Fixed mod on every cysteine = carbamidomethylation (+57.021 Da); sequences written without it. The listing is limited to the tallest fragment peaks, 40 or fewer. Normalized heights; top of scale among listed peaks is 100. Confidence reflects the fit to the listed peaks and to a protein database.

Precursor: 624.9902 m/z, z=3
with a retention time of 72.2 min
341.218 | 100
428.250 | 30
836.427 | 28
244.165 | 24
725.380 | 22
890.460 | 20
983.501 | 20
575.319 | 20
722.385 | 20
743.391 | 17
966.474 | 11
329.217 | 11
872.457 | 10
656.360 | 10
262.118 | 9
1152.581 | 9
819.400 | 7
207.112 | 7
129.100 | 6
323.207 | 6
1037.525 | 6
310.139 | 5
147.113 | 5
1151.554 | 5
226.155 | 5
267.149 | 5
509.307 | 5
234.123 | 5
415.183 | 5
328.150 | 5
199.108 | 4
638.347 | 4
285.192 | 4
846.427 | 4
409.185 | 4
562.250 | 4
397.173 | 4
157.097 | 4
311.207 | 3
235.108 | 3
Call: KTVPTESFFNFFSPPK, probability 0.99
Modifications: none
Molecular formula: C91H129N19O24
Monoisotopic mass: 1871.9458 Da
Precursor mass error: +1.6 ppm
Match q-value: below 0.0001
Organism: Sordaria macrospora
Observed mass: 1871.949 Da
Fragment annotation:
147.113,y1
199.108,PT internal
207.112,SF-CO internal
226.155,y2-H2O
234.123,FN-CO internal
235.108,SF internal
244.165,y2
262.118,FN internal
310.139,PTE-H2O internal
311.207,b3-H2O
323.207,y3-H2O
328.150,PTE internal
329.217,b3
341.218,y3
409.185,FFN internal
415.183,PTES internal
428.250,y4
509.307,b5-H2O
562.250,PTESF internal
575.319,y5
638.347,b6-H2O
656.360,b6
722.385,y6
725.380,b7-H2O
743.391,b7
819.400,y7-NH3
836.427,y7
872.457,b8-H2O
890.460,b8
966.474,y8-NH3
983.501,y8
1037.525,b9

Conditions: The origin of the sample is Sordaria macrospora. Experimental condition: strain: R19027 (wild type); genotype: wild type; genome: PRJNA391581; material: mycelium; time: 7 days; medium: BMM liquid medium; method: trypsin digestion, pH 8. The digestion used trypsin.